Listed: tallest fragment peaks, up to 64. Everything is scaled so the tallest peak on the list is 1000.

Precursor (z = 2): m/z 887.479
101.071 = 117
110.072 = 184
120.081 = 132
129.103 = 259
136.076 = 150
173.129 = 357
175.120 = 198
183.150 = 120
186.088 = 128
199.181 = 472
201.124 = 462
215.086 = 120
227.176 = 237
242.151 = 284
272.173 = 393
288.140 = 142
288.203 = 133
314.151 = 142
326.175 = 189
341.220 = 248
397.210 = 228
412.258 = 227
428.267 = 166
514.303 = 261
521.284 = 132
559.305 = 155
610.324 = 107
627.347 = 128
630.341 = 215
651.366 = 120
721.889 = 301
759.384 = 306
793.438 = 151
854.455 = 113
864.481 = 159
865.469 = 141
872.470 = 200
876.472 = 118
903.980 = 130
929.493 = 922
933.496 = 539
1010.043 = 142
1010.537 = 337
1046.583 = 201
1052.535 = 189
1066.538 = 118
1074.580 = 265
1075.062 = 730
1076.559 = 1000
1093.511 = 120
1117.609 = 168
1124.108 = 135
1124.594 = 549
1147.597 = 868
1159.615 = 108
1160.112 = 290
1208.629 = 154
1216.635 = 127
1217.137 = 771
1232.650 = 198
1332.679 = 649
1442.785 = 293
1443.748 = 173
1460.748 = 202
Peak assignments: y1+ at 175.12, y2+ at 272.17, y4+ at 428.27, y5+ at 559.31, y6+ at 630.34, y7+ at 759.38, y8+ at 872.47, y9+ at 929.49, y10+ at 1076.56, y11+ at 1147.60, y13+ at 1332.68, y14+ at 1460.75, b2+ at 201.12, b6+ at 627.35, y8-H2O+ at 854.46, b6-NH3+ at 610.32, a2+ at 173.13, int(MGV) at 288.14, Imm-Q at 101.07, Imm-F at 120.08
Best match: TVLQNAAFGLEAMGVPR (very strong)
Modifications: none; Molecular formula: C78H128N22O23S; Share of listed intensity explained: 40%; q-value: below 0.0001; Precursor neutral mass: 1772.943 Da; Order not fixed by the main ion series: T1-V2, N5-A6, G14-V15
Probable co-eluting peptide: LINAVENVVREQLQGMAAAHPELR, charge 3, m/z 886.82; its peaks: b2+ at 227.18, y2+ at 288.20, b3+ at 341.22, b4+ at 412.26, y4+ at 514.30, y7+ at 793.44, y10+ at 1052.54

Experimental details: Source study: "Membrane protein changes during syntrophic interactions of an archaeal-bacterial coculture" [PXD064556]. Species in the dataset: Nitratidesulfovibrio vulgaris str. Hildenborough and Methanococcus maripaludis S2. Conditions of this sample: material: whole cells; medium: CCMA medium, anaerobic, 37 °C; time: stationary phase. Protein digestion was performed with trypsin. Mass spectrometer Orbitrap Exploris 480, fragmentation HCD.